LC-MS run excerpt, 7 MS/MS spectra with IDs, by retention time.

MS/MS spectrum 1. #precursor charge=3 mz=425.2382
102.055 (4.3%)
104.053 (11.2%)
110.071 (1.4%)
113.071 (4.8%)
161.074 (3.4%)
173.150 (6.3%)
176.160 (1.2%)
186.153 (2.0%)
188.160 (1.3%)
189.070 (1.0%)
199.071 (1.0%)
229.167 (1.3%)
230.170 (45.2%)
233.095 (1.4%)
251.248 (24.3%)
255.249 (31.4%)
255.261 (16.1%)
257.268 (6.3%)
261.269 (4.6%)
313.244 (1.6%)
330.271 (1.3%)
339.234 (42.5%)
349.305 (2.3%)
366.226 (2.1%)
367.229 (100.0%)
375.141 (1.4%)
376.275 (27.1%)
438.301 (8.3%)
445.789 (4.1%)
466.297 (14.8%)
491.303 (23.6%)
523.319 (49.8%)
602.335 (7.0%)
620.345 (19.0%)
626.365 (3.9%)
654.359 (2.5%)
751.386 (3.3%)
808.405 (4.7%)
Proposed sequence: [TMT6plex]-HVGMEDK[TMT6plex]
Certainty: near certain, 99%
Explained peaks:
102.055 (4.3%) (imm E)
104.053 (11.2%) (imm M)
110.071 (1.4%) (imm H)
113.071 (4.8%) (n/a)
161.074 (3.4%) (int(GM-CO))
173.150 (6.3%) (n/a)
176.160 (1.2%) (n/a)
186.153 (2.0%) (n/a)
188.160 (1.3%) (n/a)
189.070 (1.0%) (int(GM))
199.071 (1.0%) (n/a)
229.167 (1.3%) (n/a)
230.170 (45.2%) (cleaved tag)
233.095 (1.4%) (n/a)
251.248 (24.3%) (n/a)
255.249 (31.4%) (n/a)
255.261 (16.1%) (n/a)
257.268 (6.3%) (n/a)
261.269 (4.6%) (n/a)
313.244 (1.6%) (n/a)
330.271 (1.3%) (n/a)
339.234 (42.5%) (a1)
349.305 (2.3%) (n/a)
366.226 (2.1%) (n/a)
367.229 (100.0%) (b1)
375.141 (1.4%) (n/a)
376.275 (27.1%) (y1)
438.301 (8.3%) (a2)
445.789 (4.1%) (n/a)
466.297 (14.8%) (b2)
491.303 (23.6%) (y2)
523.319 (49.8%) (b3)
602.335 (7.0%) (y3-H2O)
620.345 (19.0%) (y3)
626.365 (3.9%) (a4)
654.359 (2.5%) (b4)
751.386 (3.3%) (y4)
808.405 (4.7%) (y5)

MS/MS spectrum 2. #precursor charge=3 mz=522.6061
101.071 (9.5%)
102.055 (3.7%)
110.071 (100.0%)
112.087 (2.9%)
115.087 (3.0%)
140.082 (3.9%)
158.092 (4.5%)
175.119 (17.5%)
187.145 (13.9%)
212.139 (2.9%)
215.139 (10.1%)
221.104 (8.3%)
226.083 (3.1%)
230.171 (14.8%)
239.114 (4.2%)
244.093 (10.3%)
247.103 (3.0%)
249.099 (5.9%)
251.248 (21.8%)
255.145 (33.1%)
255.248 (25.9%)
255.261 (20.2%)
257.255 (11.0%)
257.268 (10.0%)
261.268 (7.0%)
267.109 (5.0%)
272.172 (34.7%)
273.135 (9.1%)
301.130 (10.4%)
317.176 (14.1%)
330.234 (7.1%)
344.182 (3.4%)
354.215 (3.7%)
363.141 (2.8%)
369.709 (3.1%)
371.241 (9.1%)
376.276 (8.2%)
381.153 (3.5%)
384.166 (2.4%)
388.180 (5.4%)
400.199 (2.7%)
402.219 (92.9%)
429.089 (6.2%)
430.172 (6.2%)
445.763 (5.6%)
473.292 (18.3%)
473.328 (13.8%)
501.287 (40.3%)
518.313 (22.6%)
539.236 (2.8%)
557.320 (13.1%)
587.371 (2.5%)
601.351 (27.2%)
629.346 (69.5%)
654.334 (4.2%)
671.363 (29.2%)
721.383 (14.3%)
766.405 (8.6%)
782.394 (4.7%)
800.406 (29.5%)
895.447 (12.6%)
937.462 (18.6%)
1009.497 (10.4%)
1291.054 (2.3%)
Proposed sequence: [TMT6plex]-GDVQHENWVPR
Certainty: near certain, 99%
Explained peaks:
101.071 (9.5%) (imm Q)
102.055 (3.7%) (imm E)
110.071 (100.0%) (imm H)
112.087 (2.9%) (imm R-NH3)
115.087 (3.0%) (n/a)
140.082 (3.9%) (n/a)
158.092 (4.5%) (y1-NH3)
175.119 (17.5%) (y1)
187.145 (13.9%) (n/a)
212.139 (2.9%) (n/a)
215.139 (10.1%) (n/a)
221.104 (8.3%) (n/a)
226.083 (3.1%) (int(EN-H2O))
230.171 (14.8%) (cleaved tag)
239.114 (4.2%) (int(HE-CO))
244.093 (10.3%) (int(EN))
247.103 (3.0%) (n/a)
249.099 (5.9%) (int(HE-H2O))
251.248 (21.8%) (n/a)
255.145 (33.1%) (y2-NH3)
255.248 (25.9%) (n/a)
255.261 (20.2%) (n/a)
257.255 (11.0%) (n/a)
257.268 (10.0%) (n/a)
261.268 (7.0%) (n/a)
267.109 (5.0%) (int(HE))
272.172 (34.7%) (y2)
273.135 (9.1%) (int(NW-CO))
301.130 (10.4%) (int(NW))
317.176 (14.1%) (n/a)
330.234 (7.1%) (n/a)
344.182 (3.4%) (n/a)
354.215 (3.7%) (y3-NH3)
363.141 (2.8%) (int(HEN-H2O))
369.709 (3.1%) (n/a)
371.241 (9.1%) (y3)
376.276 (8.2%) (n/a)
381.153 (3.5%) (int(HEN))
384.166 (2.4%) (n/a)
388.180 (5.4%) (n/a)
400.199 (2.7%) (int(NWV))
402.219 (92.9%) (b2)
429.089 (6.2%) (n/a)
430.172 (6.2%) (int(ENW))
445.763 (5.6%) (n/a)
473.292 (18.3%) (a3)
473.328 (13.8%) (n/a)
501.287 (40.3%) (b3)
518.313 (22.6%) (n/a)
539.236 (2.8%) (n/a)
557.320 (13.1%) (y4)
587.371 (2.5%) (n/a)
601.351 (27.2%) (a4)
629.346 (69.5%) (b4)
654.334 (4.2%) (y5-NH3)
671.363 (29.2%) (y5)
721.383 (14.3%) (n/a)
766.405 (8.6%) (b5)
782.394 (4.7%) (y6-H2O)
800.406 (29.5%) (y6)
895.447 (12.6%) (b6)
937.462 (18.6%) (y7)
1009.497 (10.4%) (b7)
1291.054 (2.3%) (n/a)

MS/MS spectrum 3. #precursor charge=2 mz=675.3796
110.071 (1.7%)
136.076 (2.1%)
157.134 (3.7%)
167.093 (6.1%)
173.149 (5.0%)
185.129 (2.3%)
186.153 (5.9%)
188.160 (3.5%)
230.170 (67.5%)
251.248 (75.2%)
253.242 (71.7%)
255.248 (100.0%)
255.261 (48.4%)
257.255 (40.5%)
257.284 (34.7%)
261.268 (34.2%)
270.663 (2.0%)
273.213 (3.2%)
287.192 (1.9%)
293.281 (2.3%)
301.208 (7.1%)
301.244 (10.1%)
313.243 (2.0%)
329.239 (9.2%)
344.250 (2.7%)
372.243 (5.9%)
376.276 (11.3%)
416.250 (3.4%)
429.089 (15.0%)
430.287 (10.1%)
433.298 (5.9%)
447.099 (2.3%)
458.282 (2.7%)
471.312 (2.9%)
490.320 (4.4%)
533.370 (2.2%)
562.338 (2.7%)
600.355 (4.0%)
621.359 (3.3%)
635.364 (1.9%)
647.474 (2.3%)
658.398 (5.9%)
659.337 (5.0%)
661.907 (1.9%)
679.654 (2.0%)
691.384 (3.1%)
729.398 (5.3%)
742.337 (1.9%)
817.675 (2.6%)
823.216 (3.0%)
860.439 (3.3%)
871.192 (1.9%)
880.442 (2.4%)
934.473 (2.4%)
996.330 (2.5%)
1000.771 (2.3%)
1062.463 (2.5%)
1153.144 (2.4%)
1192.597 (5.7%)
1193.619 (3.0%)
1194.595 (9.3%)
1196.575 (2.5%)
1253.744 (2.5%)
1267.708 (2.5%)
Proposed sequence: [TMT6plex]-AAVEEMGGK[TMT6plex]
Certainty: very likely, 90%
Explained peaks:
110.071 (1.7%) (n/a)
136.076 (2.1%) (n/a)
157.134 (3.7%) (n/a)
167.093 (6.1%) (n/a)
173.149 (5.0%) (n/a)
185.129 (2.3%) (n/a)
186.153 (5.9%) (n/a)
188.160 (3.5%) (n/a)
230.170 (67.5%) (cleaved tag)
251.248 (75.2%) (n/a)
253.242 (71.7%) (n/a)
255.248 (100.0%) (n/a)
255.261 (48.4%) (n/a)
257.255 (40.5%) (n/a)
257.284 (34.7%) (n/a)
261.268 (34.2%) (n/a)
270.663 (2.0%) (n/a)
273.213 (3.2%) (a1)
287.192 (1.9%) (n/a)
293.281 (2.3%) (n/a)
301.208 (7.1%) (b1)
301.244 (10.1%) (n/a)
313.243 (2.0%) (n/a)
329.239 (9.2%) (n/a)
344.250 (2.7%) (a2)
372.243 (5.9%) (b2)
376.276 (11.3%) (y1)
416.250 (3.4%) (n/a)
429.089 (15.0%) (n/a)
430.287 (10.1%) (n/a)
433.298 (5.9%) (y2)
447.099 (2.3%) (n/a)
458.282 (2.7%) (n/a)
471.312 (2.9%) (b3)
490.320 (4.4%) (y3)
533.370 (2.2%) (n/a)
562.338 (2.7%) (n/a)
600.355 (4.0%) (b4)
621.359 (3.3%) (y4)
635.364 (1.9%) (n/a)
647.474 (2.3%) (n/a)
658.398 (5.9%) (n/a)
659.337 (5.0%) (n/a)
661.907 (1.9%) (n/a)
679.654 (2.0%) (n/a)
691.384 (3.1%) (n/a)
729.398 (5.3%) (b5)
742.337 (1.9%) (n/a)
817.675 (2.6%) (n/a)
823.216 (3.0%) (n/a)
860.439 (3.3%) (b6)
871.192 (1.9%) (n/a)
880.442 (2.4%) (n/a)
934.473 (2.4%) (n/a)
996.330 (2.5%) (n/a)
1000.771 (2.3%) (n/a)
1062.463 (2.5%) (n/a)
1153.144 (2.4%) (n/a)
1192.597 (5.7%) (n/a)
1193.619 (3.0%) (n/a)
1194.595 (9.3%) (n/a)
1196.575 (2.5%) (n/a)
1253.744 (2.5%) (n/a)
1267.708 (2.5%) (n/a)
Likely also present: [TMT6plex]-WQDEEGK[TMT6plex], 2+, precursor 675.36. Ions: y3 at 562.34; b3 at 659.34; y4 at 691.38; y6 at 934.47

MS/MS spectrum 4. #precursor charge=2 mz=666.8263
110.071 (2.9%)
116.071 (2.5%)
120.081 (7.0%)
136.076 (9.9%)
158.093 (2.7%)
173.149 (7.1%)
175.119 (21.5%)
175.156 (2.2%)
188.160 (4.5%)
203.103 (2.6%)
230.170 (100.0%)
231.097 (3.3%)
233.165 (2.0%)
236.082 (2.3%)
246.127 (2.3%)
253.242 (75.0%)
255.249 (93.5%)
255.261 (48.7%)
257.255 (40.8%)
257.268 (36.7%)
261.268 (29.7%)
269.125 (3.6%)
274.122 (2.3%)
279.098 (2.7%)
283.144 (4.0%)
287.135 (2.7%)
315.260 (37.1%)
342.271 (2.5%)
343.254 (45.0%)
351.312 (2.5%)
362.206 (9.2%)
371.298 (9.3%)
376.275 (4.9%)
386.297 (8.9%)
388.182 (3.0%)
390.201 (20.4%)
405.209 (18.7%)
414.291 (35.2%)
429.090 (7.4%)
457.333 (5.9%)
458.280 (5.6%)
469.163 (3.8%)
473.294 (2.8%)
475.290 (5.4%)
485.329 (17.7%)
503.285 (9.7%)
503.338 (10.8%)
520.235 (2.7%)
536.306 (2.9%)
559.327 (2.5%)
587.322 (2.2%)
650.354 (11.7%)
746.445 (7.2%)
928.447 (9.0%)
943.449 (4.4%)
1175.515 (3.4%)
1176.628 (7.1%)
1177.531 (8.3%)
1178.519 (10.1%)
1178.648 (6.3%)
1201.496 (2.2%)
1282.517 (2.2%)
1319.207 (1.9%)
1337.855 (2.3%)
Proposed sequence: [TMT6plex]-C[Carbamidomethyl]IFYDTER
Certainty: near certain, 99%
Explained peaks:
110.071 (2.9%) (n/a)
116.071 (2.5%) (n/a)
120.081 (7.0%) (imm F)
136.076 (9.9%) (imm Y)
158.093 (2.7%) (y1-NH3)
173.149 (7.1%) (n/a)
175.119 (21.5%) (y1)
175.156 (2.2%) (n/a)
188.160 (4.5%) (n/a)
203.103 (2.6%) (n/a)
230.170 (100.0%) (cleaved tag)
231.097 (3.3%) (n/a)
233.165 (2.0%) (n/a)
236.082 (2.3%) (n/a)
246.127 (2.3%) (n/a)
253.242 (75.0%) (n/a)
255.249 (93.5%) (n/a)
255.261 (48.7%) (n/a)
257.255 (40.8%) (n/a)
257.268 (36.7%) (n/a)
261.268 (29.7%) (n/a)
269.125 (3.6%) (n/a)
274.122 (2.3%) (n/a)
279.098 (2.7%) (n/a)
283.144 (4.0%) (n/a)
287.135 (2.7%) (y2-NH3)
315.260 (37.1%) (n/a)
342.271 (2.5%) (n/a)
343.254 (45.0%) (n/a)
351.312 (2.5%) (n/a)
362.206 (9.2%) (a1)
371.298 (9.3%) (n/a)
376.275 (4.9%) (n/a)
386.297 (8.9%) (n/a)
388.182 (3.0%) (y3-NH3)
390.201 (20.4%) (b1)
405.209 (18.7%) (y3)
414.291 (35.2%) (n/a)
429.090 (7.4%) (n/a)
457.333 (5.9%) (n/a)
458.280 (5.6%) (n/a)
469.163 (3.8%) (n/a)
473.294 (2.8%) (n/a)
475.290 (5.4%) (a2)
485.329 (17.7%) (n/a)
503.285 (9.7%) (b2)
503.338 (10.8%) (n/a)
520.235 (2.7%) (y4)
536.306 (2.9%) (n/a)
559.327 (2.5%) (n/a)
587.322 (2.2%) (n/a)
650.354 (11.7%) (b3)
746.445 (7.2%) (n/a)
928.447 (9.0%) (b5)
943.449 (4.4%) (y7)
1175.515 (3.4%) (n/a)
1176.628 (7.1%) (n/a)
1177.531 (8.3%) (n/a)
1178.519 (10.1%) (n/a)
1178.648 (6.3%) (n/a)
1201.496 (2.2%) (n/a)
1282.517 (2.2%) (n/a)
1319.207 (1.9%) (n/a)
1337.855 (2.3%) (n/a)

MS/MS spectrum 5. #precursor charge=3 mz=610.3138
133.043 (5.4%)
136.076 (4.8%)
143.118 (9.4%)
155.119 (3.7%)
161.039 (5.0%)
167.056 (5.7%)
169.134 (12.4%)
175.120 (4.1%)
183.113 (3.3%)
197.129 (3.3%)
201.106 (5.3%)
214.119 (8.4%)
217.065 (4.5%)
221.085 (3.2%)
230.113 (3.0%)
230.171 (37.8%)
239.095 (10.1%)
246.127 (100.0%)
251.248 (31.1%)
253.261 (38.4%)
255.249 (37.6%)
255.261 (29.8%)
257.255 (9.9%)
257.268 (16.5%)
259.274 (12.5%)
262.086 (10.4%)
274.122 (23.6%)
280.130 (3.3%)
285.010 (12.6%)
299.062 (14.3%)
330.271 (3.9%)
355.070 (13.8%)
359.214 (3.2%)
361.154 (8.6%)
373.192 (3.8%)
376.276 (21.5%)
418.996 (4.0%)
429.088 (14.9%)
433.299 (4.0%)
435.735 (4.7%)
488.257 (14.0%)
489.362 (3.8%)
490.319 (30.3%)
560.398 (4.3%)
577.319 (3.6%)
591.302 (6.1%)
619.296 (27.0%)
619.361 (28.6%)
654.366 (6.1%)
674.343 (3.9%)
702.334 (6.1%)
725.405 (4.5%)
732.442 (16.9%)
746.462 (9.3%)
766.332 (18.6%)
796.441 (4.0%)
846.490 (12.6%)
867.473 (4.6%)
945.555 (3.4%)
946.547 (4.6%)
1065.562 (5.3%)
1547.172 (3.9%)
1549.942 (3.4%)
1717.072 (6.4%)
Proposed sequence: [TMT6plex]-EEMM[Oxidation]PVAAAYDK[TMT6plex]
Certainty: very likely, 90%
Explained peaks:
133.043 (5.4%) (n/a)
136.076 (4.8%) (imm Y)
143.118 (9.4%) (n/a)
155.119 (3.7%) (n/a)
161.039 (5.0%) (n/a)
167.056 (5.7%) (n/a)
169.134 (12.4%) (n/a)
175.120 (4.1%) (n/a)
183.113 (3.3%) (n/a)
197.129 (3.3%) (n/a)
201.106 (5.3%) (n/a)
214.119 (8.4%) (n/a)
217.065 (4.5%) (n/a)
221.085 (3.2%) (n/a)
230.113 (3.0%) (n/a)
230.171 (37.8%) (cleaved tag)
239.095 (10.1%) (n/a)
246.127 (100.0%) (n/a)
251.248 (31.1%) (n/a)
253.261 (38.4%) (n/a)
255.249 (37.6%) (n/a)
255.261 (29.8%) (n/a)
257.255 (9.9%) (n/a)
257.268 (16.5%) (n/a)
259.274 (12.5%) (n/a)
262.086 (10.4%) (n/a)
274.122 (23.6%) (n/a)
280.130 (3.3%) (n/a)
285.010 (12.6%) (n/a)
299.062 (14.3%) (n/a)
330.271 (3.9%) (n/a)
355.070 (13.8%) (n/a)
359.214 (3.2%) (b1)
361.154 (8.6%) (n/a)
373.192 (3.8%) (n/a)
376.276 (21.5%) (y1)
418.996 (4.0%) (n/a)
429.088 (14.9%) (n/a)
433.299 (4.0%) (n/a)
435.735 (4.7%) (n/a)
488.257 (14.0%) (b2)
489.362 (3.8%) (n/a)
490.319 (30.3%) (n/a)
560.398 (4.3%) (n/a)
577.319 (3.6%) (n/a)
591.302 (6.1%) (a3)
619.296 (27.0%) (b3)
619.361 (28.6%) (n/a)
654.366 (6.1%) (y3)
674.343 (3.9%) (n/a)
702.334 (6.1%) (b4-CH4SO)
725.405 (4.5%) (y4)
732.442 (16.9%) (n/a)
746.462 (9.3%) (n/a)
766.332 (18.6%) (b4)
796.441 (4.0%) (y5)
846.490 (12.6%) (n/a)
867.473 (4.6%) (y6)
945.555 (3.4%) (n/a)
946.547 (4.6%) (n/a)
1065.562 (5.3%) (n/a)
1547.172 (3.9%) (n/a)
1549.942 (3.4%) (n/a)
1717.072 (6.4%) (n/a)

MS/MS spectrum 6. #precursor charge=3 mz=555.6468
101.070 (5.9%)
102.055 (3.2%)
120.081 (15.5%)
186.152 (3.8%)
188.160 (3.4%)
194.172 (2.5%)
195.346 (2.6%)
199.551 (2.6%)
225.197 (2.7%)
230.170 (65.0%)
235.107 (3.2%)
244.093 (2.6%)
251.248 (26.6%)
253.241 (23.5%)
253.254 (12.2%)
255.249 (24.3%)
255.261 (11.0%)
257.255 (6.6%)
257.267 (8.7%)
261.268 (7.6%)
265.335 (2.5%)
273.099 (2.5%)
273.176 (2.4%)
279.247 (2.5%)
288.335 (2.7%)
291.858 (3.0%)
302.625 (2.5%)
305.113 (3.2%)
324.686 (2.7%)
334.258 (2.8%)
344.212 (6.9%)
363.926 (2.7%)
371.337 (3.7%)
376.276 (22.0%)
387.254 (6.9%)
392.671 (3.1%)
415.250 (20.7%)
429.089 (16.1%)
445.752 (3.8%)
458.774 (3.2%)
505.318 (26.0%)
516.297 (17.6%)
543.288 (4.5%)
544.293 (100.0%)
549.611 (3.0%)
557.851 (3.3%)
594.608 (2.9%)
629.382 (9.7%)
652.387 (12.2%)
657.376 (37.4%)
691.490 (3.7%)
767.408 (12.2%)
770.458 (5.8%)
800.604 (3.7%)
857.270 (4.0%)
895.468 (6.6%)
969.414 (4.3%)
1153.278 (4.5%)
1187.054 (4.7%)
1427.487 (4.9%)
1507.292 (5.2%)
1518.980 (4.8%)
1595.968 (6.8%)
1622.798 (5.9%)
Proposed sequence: [TMT6plex]-NAEIIQDFEK[TMT6plex]
Certainty: near certain, 99%
Explained peaks:
101.070 (5.9%) (imm Q)
102.055 (3.2%) (imm E)
120.081 (15.5%) (imm F)
186.152 (3.8%) (n/a)
188.160 (3.4%) (n/a)
194.172 (2.5%) (n/a)
195.346 (2.6%) (n/a)
199.551 (2.6%) (n/a)
225.197 (2.7%) (n/a)
230.170 (65.0%) (cleaved tag)
235.107 (3.2%) (n/a)
244.093 (2.6%) (int(QD))
251.248 (26.6%) (n/a)
253.241 (23.5%) (n/a)
253.254 (12.2%) (n/a)
255.249 (24.3%) (n/a)
255.261 (11.0%) (n/a)
257.255 (6.6%) (n/a)
257.267 (8.7%) (n/a)
261.268 (7.6%) (n/a)
265.335 (2.5%) (n/a)
273.099 (2.5%) (n/a)
273.176 (2.4%) (n/a)
279.247 (2.5%) (n/a)
288.335 (2.7%) (n/a)
291.858 (3.0%) (n/a)
302.625 (2.5%) (n/a)
305.113 (3.2%) (n/a)
324.686 (2.7%) (n/a)
334.258 (2.8%) (n/a)
344.212 (6.9%) (b1)
363.926 (2.7%) (n/a)
371.337 (3.7%) (n/a)
376.276 (22.0%) (y1)
387.254 (6.9%) (a2)
392.671 (3.1%) (n/a)
415.250 (20.7%) (b2)
429.089 (16.1%) (n/a)
445.752 (3.8%) (n/a)
458.774 (3.2%) (n/a)
505.318 (26.0%) (y2)
516.297 (17.6%) (a3)
543.288 (4.5%) (n/a)
544.293 (100.0%) (b3)
549.611 (3.0%) (n/a)
557.851 (3.3%) (n/a)
594.608 (2.9%) (n/a)
629.382 (9.7%) (a4)
652.387 (12.2%) (y3)
657.376 (37.4%) (b4)
691.490 (3.7%) (n/a)
767.408 (12.2%) (y4)
770.458 (5.8%) (b5)
800.604 (3.7%) (n/a)
857.270 (4.0%) (n/a)
895.468 (6.6%) (y5)
969.414 (4.3%) (n/a)
1153.278 (4.5%) (n/a)
1187.054 (4.7%) (n/a)
1427.487 (4.9%) (n/a)
1507.292 (5.2%) (n/a)
1518.980 (4.8%) (n/a)
1595.968 (6.8%) (n/a)
1622.798 (5.9%) (n/a)

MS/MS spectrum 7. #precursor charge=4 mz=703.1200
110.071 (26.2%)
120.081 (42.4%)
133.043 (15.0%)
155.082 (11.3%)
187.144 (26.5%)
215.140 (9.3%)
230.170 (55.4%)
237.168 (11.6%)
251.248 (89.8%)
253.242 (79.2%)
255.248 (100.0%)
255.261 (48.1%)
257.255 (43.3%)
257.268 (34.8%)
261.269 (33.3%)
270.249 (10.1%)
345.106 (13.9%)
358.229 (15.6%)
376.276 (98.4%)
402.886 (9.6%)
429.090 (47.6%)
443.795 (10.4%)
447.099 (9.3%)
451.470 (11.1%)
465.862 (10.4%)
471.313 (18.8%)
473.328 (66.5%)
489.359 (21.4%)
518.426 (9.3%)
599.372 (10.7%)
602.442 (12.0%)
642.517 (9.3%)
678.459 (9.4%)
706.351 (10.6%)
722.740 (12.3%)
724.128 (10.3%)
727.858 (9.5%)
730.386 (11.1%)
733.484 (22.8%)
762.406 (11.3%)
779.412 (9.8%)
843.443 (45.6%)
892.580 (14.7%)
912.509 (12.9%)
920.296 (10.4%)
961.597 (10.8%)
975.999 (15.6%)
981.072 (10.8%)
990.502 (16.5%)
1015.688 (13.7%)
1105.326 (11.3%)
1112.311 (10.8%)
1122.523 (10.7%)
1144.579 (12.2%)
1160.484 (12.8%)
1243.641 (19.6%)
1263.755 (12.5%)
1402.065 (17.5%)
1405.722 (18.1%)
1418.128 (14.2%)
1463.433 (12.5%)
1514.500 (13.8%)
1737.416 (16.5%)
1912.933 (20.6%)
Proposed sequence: [TMT6plex]-QIQEDFPGVPTHLDAAVEC[Carbamidomethyl]PK[TMT6plex]
Certainty: near certain, 99%
Explained peaks:
110.071 (26.2%) (imm H)
120.081 (42.4%) (imm F)
133.043 (15.0%) (imm C(cam))
155.082 (11.3%) (n/a)
187.144 (26.5%) (n/a)
215.140 (9.3%) (n/a)
230.170 (55.4%) (cleaved tag)
237.168 (11.6%) (y2 2+)
251.248 (89.8%) (n/a)
253.242 (79.2%) (n/a)
255.248 (100.0%) (n/a)
255.261 (48.1%) (n/a)
257.255 (43.3%) (n/a)
257.268 (34.8%) (n/a)
261.269 (33.3%) (n/a)
270.249 (10.1%) (n/a)
345.106 (13.9%) (n/a)
358.229 (15.6%) (b1)
376.276 (98.4%) (y1)
402.886 (9.6%) (n/a)
429.090 (47.6%) (n/a)
443.795 (10.4%) (n/a)
447.099 (9.3%) (n/a)
451.470 (11.1%) (n/a)
465.862 (10.4%) (n/a)
471.313 (18.8%) (b2)
473.328 (66.5%) (y2)
489.359 (21.4%) (n/a)
518.426 (9.3%) (n/a)
599.372 (10.7%) (b3)
602.442 (12.0%) (n/a)
642.517 (9.3%) (n/a)
678.459 (9.4%) (n/a)
706.351 (10.6%) (n/a)
722.740 (12.3%) (n/a)
724.128 (10.3%) (n/a)
727.858 (9.5%) (n/a)
730.386 (11.1%) (n/a)
733.484 (22.8%) (n/a)
762.406 (11.3%) (y4)
779.412 (9.8%) (n/a)
843.443 (45.6%) (b5)
892.580 (14.7%) (n/a)
912.509 (12.9%) (n/a)
920.296 (10.4%) (n/a)
961.597 (10.8%) (n/a)
975.999 (15.6%) (n/a)
981.072 (10.8%) (n/a)
990.502 (16.5%) (b6)
1015.688 (13.7%) (n/a)
1105.326 (11.3%) (n/a)
1112.311 (10.8%) (n/a)
1122.523 (10.7%) (n/a)
1144.579 (12.2%) (b8)
1160.484 (12.8%) (n/a)
1243.641 (19.6%) (b9)
1263.755 (12.5%) (n/a)
1402.065 (17.5%) (n/a)
1405.722 (18.1%) (n/a)
1418.128 (14.2%) (n/a)
1463.433 (12.5%) (n/a)
1514.500 (13.8%) (n/a)
1737.416 (16.5%) (n/a)
1912.933 (20.6%) (n/a)

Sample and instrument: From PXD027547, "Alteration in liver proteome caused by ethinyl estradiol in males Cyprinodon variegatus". Sample source (organism): Cyprinodon variegatus. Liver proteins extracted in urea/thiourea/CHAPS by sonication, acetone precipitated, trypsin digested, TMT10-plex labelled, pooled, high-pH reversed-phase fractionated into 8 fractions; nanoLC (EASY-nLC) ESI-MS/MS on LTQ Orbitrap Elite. The sample: run type: fraction series; material: liver; sex: male; TMT mix: 5 ethinyl estradiol 100 ng/L pools and 5 solvent control (DMSO) pools; time: 7 days exposure. The protein sample was treated with trypsin for digestion. Spectra were acquired on LTQ Orbitrap Elite.